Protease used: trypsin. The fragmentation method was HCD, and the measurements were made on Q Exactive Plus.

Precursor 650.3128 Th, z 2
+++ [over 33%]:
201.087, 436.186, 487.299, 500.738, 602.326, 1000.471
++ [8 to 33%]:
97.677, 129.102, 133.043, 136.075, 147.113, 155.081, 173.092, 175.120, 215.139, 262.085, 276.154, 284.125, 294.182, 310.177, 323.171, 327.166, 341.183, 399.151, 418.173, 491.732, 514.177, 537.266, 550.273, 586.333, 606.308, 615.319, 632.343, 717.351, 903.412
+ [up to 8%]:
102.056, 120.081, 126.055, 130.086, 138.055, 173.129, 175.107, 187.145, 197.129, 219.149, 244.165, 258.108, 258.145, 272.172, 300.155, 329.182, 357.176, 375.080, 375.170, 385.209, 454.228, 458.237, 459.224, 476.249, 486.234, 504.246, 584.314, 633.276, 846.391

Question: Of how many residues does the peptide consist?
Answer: Its length is 12 residues.

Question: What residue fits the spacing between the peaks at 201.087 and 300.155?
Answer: A gap of 99.068 fits valine (V), residue mass 99.068.

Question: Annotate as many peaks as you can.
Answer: 102.056 is imm E, 155.081 is int(PG), 173.092 is a2, 175.120 is y1, 197.129 is int(VP), 201.087 is b2, 272.172 is y2, 284.125 is int(PGQ(+0.98)), 300.155 is b3, 399.151 is int(PGQ(+0.98)D), 454.228 is b5, 487.299 is y4, 491.732 is y9-H2O++, 500.738 is y9++, 514.177 is int(PGQ(+0.98)DN(+0.98)), 550.273 is y10++, 584.314 is y5-H2O, 602.326 is y5, 717.351 is y6, 846.391 is y7, 903.412 is y8, 1000.471 is y9

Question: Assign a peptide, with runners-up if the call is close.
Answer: AEVPGQ(+0.98)DN(+0.98)SKPR (confident, 99%)

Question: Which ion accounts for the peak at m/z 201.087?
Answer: m/z 201.087 represents b2, namely the first 2 residues (AE), charge 1+.

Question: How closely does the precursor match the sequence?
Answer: By calculation the m/z is 650.3124, which means an error of +0.6 ppm.